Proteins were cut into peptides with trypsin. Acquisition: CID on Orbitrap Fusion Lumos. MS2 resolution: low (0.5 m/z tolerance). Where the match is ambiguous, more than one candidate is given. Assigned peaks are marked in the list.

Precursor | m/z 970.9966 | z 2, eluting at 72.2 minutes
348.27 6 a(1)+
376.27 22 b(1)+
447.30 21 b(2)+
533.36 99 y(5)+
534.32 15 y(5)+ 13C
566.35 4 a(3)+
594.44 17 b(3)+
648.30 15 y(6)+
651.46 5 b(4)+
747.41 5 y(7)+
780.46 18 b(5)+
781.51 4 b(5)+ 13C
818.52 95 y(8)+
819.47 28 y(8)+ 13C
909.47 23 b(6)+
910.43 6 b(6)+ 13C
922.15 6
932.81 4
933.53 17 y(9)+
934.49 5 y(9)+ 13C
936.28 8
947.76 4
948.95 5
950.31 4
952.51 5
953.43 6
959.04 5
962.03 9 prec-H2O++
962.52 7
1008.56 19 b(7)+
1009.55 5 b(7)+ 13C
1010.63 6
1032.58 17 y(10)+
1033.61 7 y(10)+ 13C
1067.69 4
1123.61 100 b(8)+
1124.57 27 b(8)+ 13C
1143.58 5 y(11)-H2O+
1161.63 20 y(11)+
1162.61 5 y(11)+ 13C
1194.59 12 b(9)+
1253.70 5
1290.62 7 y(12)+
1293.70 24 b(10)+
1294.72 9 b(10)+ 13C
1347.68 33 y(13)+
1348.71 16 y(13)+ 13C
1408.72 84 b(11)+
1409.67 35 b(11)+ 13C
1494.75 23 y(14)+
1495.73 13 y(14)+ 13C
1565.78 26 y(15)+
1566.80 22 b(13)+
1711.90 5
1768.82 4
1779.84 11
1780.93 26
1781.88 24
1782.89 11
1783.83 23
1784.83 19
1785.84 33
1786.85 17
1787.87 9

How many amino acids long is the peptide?
Number of residues: 16.

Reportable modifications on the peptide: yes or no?
Yes, it carries a TMTpro tag on the N-terminus.

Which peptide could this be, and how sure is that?
[TMTpro]-AAFGEEVDAVDTGISR
Reliability: almost certain